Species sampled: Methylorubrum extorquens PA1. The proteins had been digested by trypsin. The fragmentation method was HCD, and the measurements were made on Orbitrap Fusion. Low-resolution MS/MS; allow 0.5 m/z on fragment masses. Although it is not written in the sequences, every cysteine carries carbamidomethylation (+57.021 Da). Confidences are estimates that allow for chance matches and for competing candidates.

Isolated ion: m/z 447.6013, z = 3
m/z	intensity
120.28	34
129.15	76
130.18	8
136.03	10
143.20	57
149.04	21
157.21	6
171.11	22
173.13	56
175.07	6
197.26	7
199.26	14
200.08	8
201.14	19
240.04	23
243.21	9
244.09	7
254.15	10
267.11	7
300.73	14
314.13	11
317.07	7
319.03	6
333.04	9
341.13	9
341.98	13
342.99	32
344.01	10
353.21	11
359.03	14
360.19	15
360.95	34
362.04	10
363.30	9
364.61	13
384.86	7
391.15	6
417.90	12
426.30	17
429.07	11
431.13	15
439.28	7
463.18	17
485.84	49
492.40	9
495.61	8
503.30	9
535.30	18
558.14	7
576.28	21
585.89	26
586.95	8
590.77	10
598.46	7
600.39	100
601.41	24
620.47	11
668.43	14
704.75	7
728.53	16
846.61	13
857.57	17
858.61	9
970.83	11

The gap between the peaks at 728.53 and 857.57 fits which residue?
Peak-to-peak difference 129.04; matches glutamate (E), residue mass 129.04.

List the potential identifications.
AVTVLEKPGLASR
Confidence in the match: confident
Runners-up: none in contention

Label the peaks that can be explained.
143.20 = a(2), 157.21 = y(1)-H2O, 171.11 = b(2), 175.07 = y(1), 254.15 = b(3)-H2O, 300.73 = y(6)++, 333.04 = y(3), 353.21 = b(4)-H2O, 391.15 = y(11)+++, 439.28 = b(9)-H2O++, 485.84 = y(9)++, 503.30 = y(5), 535.30 = y(10)++, 585.89 = y(11)++, 600.39 = y(6), 601.41 = y(6) iso1, 728.53 = y(7), 857.57 = y(8), 858.61 = y(8) iso1

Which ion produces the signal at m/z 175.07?
mz=175.07; ion=y(1); description=the last residue (R), charge 1+

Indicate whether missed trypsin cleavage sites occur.
No site was missed.

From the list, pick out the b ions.
b2.

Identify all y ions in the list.
y1, y3, y5, y6, y7, y8, y9, y10 and y11.